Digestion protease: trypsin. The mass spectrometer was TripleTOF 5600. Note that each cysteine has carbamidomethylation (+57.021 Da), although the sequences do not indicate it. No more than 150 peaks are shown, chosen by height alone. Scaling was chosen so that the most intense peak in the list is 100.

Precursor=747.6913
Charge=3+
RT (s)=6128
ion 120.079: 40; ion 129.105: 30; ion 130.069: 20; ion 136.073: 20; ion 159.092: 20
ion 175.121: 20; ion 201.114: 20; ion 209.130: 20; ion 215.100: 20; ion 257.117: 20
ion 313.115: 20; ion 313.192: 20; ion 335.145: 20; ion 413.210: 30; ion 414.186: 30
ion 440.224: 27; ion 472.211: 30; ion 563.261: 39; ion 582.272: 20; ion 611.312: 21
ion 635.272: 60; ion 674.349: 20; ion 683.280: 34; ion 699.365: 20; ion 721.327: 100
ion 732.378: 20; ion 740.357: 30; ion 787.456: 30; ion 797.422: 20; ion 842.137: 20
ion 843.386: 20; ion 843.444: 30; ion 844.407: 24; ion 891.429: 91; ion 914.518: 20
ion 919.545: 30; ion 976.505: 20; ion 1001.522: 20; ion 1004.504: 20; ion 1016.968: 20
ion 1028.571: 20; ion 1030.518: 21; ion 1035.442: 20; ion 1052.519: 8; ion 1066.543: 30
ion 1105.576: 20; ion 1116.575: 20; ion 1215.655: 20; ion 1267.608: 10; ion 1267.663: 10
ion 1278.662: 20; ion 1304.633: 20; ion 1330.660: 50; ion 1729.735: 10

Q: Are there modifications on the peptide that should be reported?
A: Yes, list acetylation on the N-terminus.

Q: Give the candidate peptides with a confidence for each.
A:
1) (ac)-VDSQYYLPNDIGISALDCR [0.99]

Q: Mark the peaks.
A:
m/z 175.121: y1
m/z 257.117: b2
m/z 335.145: y2
m/z 472.211: b4
m/z 563.261: y4
m/z 635.272: b5
m/z 721.327: y6
m/z 891.429: y8
m/z 1004.504: y9
m/z 1330.660: y12

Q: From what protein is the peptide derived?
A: Dipeptidyl peptidase 3 (A0A8C2KD24), residues 22 to 40; it is shared, with other genes numbering 38.

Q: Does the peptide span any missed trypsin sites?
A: Missed sites: 0.

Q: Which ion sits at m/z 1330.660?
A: The signal at m/z 1330.660 is annotated y12: the last 12 residues (PNDIGISALDCR), charge 1+.